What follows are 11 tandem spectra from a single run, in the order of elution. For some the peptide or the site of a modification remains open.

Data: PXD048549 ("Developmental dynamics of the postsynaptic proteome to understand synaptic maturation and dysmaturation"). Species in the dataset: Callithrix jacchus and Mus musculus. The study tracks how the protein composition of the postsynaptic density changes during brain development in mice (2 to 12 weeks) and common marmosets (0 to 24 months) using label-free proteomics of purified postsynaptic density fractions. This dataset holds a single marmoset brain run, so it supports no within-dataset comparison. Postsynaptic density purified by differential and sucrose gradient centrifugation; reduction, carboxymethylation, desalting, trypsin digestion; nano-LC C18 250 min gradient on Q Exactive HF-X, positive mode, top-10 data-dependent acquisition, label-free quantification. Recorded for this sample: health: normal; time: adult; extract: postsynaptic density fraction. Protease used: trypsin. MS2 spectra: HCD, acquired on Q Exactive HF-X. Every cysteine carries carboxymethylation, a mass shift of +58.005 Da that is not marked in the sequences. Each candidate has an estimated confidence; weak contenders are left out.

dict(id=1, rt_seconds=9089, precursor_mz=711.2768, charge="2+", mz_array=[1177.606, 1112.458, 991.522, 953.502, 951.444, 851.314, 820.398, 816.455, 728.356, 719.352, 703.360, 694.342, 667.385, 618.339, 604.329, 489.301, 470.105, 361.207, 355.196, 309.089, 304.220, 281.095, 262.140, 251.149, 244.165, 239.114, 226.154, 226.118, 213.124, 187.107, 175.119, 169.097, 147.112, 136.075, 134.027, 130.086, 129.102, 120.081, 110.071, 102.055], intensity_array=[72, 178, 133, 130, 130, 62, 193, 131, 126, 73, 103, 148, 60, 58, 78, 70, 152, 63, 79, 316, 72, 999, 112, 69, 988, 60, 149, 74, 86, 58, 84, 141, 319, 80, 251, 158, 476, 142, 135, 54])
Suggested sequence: CFCMTDDKVDK selected as M+1
Estimated probability: 99%
Formula: C57H89N13O23S3; Intensity explained: 54%; Bond coverage: 9 of 10; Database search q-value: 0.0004; Order not fixed by the main ion series: C1-F2
Peak assignments:
a2: 281.095
y1-H2O: 129.102
y1: 147.112
b2: 309.089
a1: 134.027
y7: 820.398
y9: 1112.458
y1-NH3: 130.086
b3: 470.105
F immonium: 120.081
y8: 951.444
y2: 262.140
y5: 604.329
y6: 719.352
y4: 489.301
y3: 361.207

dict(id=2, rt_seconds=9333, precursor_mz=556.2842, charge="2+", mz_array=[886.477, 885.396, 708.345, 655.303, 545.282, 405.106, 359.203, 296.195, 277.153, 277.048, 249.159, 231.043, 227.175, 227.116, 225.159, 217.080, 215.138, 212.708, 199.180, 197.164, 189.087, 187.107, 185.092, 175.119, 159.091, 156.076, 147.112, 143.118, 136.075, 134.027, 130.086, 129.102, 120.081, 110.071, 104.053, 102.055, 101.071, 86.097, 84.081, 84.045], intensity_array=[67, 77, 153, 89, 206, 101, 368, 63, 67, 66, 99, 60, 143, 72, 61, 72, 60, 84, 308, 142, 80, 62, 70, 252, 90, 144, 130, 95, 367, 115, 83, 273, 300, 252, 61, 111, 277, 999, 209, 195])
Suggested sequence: ILTEAEIDAH
Estimated probability: 65%
Peak assignments:
L/I immonium: 86.097
a2: 199.180
H immonium: 110.071
E-H2O immonium: 84.045
y1: 156.076
b2: 227.175
E immonium: 102.055
y6: 655.303
y8: 885.396
y2: 227.116

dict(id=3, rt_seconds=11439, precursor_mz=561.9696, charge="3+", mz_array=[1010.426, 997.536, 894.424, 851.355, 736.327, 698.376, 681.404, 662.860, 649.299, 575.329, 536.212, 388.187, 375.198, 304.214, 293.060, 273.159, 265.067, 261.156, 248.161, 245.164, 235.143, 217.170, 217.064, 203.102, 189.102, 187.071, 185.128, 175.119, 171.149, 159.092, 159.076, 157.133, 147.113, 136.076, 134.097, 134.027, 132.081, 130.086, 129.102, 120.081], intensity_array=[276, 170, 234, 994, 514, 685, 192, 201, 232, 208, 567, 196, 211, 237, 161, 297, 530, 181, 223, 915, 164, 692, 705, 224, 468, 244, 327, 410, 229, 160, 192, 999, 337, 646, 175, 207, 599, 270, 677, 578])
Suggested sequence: ALQTGELDSAHSLLTK
Estimated probability: 60%
Peak assignments:
a2: 157.133
y1-H2O: 129.102
y1: 147.113
b2: 185.128
y1-NH3: 130.086
y2: 248.161
y6-NH3: 681.404

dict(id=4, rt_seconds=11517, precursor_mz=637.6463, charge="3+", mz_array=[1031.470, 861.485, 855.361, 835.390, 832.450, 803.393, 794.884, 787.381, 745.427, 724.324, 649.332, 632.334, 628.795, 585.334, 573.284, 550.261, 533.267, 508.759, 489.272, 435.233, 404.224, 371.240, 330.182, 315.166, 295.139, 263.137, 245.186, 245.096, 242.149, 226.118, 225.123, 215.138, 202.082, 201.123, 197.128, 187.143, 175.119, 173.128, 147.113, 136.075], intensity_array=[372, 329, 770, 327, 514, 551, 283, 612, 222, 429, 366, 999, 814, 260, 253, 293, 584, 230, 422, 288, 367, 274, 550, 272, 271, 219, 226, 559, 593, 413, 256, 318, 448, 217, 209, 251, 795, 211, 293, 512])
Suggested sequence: LQQTQAQVDEVVDIM(ox)R + a sodium ion in place of a proton (+21.982 Da) (site open)
Estimated probability: 40%
Peak assignments:
y1: 175.119
b2: 242.149
y14-CH4SO^2: 803.393
y5: 649.332
y14^2: 835.390
y4: 550.261
y3: 435.233
y3-CH4SO: 371.240
y5-CH4SO: 585.334
b2-NH3: 225.123

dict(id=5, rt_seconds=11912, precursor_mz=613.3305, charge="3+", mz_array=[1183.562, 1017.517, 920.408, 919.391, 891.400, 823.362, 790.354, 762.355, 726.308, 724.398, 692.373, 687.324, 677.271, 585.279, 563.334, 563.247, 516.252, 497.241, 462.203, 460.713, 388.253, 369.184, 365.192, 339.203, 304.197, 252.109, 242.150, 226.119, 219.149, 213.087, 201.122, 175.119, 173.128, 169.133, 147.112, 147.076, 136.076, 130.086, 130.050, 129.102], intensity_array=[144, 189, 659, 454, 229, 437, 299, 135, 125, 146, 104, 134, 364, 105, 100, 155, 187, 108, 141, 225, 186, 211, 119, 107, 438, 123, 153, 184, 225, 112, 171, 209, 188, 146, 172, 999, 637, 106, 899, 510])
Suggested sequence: KVPVGDQPPDIEFQIR
Estimated probability: 90%
Formula: C83H132N22O25; Intensity explained: 5%; Bond coverage: 4 of 15; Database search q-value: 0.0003; Order not fixed by the main ion series: K1-Q7, P8-I11, F13-I15
Peak assignments:
y1: 175.119
b7: 724.398
y5: 692.373
y4: 563.334

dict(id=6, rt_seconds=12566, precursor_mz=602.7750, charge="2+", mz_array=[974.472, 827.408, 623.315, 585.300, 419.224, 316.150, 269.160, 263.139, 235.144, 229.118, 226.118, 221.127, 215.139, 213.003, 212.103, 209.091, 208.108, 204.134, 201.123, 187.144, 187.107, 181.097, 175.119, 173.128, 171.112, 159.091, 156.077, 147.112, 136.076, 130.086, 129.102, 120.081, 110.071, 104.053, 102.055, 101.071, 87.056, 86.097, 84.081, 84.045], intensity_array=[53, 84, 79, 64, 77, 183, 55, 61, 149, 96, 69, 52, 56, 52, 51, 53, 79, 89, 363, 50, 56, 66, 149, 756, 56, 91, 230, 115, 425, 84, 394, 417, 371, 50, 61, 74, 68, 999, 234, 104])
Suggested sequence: unidentified

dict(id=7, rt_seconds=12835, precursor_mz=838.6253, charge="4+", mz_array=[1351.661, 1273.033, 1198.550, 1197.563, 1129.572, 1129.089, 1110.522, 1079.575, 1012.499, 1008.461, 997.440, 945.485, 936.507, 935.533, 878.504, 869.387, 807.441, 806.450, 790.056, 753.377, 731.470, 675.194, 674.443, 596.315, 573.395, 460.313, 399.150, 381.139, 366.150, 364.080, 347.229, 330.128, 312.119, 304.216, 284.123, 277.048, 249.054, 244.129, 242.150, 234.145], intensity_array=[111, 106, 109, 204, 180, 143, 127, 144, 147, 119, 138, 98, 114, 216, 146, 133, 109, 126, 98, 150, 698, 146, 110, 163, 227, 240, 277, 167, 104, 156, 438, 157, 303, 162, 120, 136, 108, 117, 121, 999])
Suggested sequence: EAESCDCLQGFQLTHSLGGGTGSGM(ox)GTLLISK, carrying a sodium ion in place of a proton (+21.982 Da) at an undetermined site
Estimated probability: 40%
Peak assignments:
y2: 234.145
y7: 731.470
y3: 347.229
b3-H2O: 312.119
b4-H2O: 399.150
y4: 460.313
y5: 573.395
y9: 935.533
b3: 330.128
y8: 878.504
y11: 1079.575
internal LQ: 242.150
y6: 674.443
internal SC: 249.054

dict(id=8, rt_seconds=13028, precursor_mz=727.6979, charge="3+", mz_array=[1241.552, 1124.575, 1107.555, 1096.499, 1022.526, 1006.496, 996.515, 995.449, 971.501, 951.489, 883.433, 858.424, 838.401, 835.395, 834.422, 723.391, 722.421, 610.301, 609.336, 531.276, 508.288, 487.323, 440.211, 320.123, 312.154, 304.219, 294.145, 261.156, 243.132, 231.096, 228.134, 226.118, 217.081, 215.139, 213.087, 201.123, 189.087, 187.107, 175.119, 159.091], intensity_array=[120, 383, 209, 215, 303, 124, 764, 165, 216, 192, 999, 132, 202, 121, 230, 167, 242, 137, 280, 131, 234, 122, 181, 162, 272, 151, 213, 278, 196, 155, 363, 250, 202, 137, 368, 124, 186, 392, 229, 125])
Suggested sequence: IPDGSEKGDFIALDLGGSSFR
Estimated probability: 90%
Formula: C96H149N25O33; Intensity explained: 15%; Bond coverage: 6 of 20; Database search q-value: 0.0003; Order not fixed by the main ion series: I1-I11, G16-F20
Peak assignments:
y10: 1022.526
b17-H2O^2: 834.422
y1: 175.119
y8: 838.401
y9: 951.489
y7: 723.391
y6: 610.301

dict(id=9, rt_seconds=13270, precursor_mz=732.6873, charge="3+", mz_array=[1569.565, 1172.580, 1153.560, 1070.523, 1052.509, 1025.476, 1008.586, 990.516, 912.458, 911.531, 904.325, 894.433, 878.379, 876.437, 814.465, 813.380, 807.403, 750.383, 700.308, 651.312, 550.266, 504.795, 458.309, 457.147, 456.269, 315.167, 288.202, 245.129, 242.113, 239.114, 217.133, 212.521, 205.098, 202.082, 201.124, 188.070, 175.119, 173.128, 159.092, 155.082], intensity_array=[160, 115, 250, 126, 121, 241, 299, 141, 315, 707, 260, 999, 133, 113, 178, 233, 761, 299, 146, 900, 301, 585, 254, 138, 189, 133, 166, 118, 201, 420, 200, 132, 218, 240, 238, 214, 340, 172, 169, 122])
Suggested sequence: YGDLNHLVSATMSGVTTCLR
Estimated probability: 99%
Formula: C92H150N26O32S2; Intensity explained: 52%; Bond coverage: 12 of 19; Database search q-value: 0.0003; Order not fixed by the main ion series: Y1-H6, S9-A10, T17-C18
Peak assignments:
y8: 894.433
y5: 651.312
y7: 807.403
y1: 175.119
b8: 912.458
y4: 550.266
y6: 750.383
b11-H2O: 1153.560
y9: 1025.476
internal VT: 201.124
b7: 813.380
internal VT-CO: 173.128
y2: 288.202
b6: 700.308
b10: 1070.523
b10-H2O: 1052.509
y8-H2O: 876.437

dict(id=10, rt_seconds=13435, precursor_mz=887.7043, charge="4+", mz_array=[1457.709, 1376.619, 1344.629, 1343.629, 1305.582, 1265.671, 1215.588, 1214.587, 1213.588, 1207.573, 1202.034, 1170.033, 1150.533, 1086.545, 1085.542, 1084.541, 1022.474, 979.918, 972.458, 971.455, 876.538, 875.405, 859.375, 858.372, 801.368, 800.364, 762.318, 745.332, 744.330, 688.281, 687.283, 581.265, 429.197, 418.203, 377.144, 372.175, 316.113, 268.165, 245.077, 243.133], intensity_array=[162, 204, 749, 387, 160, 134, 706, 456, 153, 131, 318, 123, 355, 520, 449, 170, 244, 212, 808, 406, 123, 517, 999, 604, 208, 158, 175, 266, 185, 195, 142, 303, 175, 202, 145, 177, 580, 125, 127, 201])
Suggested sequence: unidentified

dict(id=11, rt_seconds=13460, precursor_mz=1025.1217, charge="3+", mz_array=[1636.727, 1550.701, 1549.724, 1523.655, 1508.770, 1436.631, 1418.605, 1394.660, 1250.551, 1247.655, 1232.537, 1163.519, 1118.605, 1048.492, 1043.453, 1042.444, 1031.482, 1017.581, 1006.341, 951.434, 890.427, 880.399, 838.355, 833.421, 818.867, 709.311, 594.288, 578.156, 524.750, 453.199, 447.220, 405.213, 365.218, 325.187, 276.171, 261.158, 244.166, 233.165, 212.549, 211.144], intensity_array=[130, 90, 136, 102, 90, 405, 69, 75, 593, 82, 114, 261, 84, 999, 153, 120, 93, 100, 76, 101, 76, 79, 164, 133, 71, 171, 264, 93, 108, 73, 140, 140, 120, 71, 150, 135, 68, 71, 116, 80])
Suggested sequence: FKEPPAYGPM(ox)CDILWSDPLEDFGNEK selected as M+1
Estimated probability: 99%
Formula: C139H198N30O45S2; Intensity explained: 76%; Bond coverage: 15 of 25; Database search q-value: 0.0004; Order not fixed by the main ion series: F1-K2, P4-Y7, M10-I13, G23-K26
Peak assignments:
y9: 1048.492
y11: 1250.551
y12: 1436.631
y5: 594.288
y10: 1163.519
y6: 709.311
y7: 838.355
y17^2: 1043.453
b2: 276.171
b3: 405.213
y4: 447.220
y13: 1549.724
b7: 833.421
b14: 1636.727
y11-H2O: 1232.537
y9^2: 524.750
b13: 1523.655
y8: 951.434
y9-NH3: 1031.482
internal PL: 211.144
y15-H2O^2: 880.399
b8: 890.427
b14^2: 818.867
y12-H2O: 1418.605